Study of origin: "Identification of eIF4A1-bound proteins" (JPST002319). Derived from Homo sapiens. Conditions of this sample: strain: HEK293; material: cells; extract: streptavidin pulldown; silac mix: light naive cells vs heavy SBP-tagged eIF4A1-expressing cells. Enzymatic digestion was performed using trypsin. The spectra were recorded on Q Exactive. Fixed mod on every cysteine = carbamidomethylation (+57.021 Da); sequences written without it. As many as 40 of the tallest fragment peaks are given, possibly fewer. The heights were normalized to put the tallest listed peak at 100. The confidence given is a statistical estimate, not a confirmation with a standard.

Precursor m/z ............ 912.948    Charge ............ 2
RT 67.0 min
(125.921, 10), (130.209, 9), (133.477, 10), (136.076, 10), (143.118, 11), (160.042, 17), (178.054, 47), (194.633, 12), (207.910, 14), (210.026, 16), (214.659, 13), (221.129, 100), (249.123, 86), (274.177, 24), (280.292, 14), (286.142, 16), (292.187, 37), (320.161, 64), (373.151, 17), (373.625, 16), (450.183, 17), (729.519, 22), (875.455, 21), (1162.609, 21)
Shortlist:
* TFAVDETSVSGYIYHK[+8.0142] [0.90]
Theoretical neutral mass: 1823.8821 Da | Intensity explained: 61% | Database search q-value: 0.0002 | Protein's organism: Homo sapiens | Precursor neutral mass: 1823.881 Da | Order taken from the database: T1-F2, V4-E6, T7-V9, S10-Y14, H15-K16
Assigned peaks:
- 292.19: y2
- 875.46: y7
- 1162.61: y10
- 249.12: b2
- 320.16: b3
- 274.18: y2-H2O
- 221.13: a2
- 286.14: int. AVD
- 136.08: Y immonium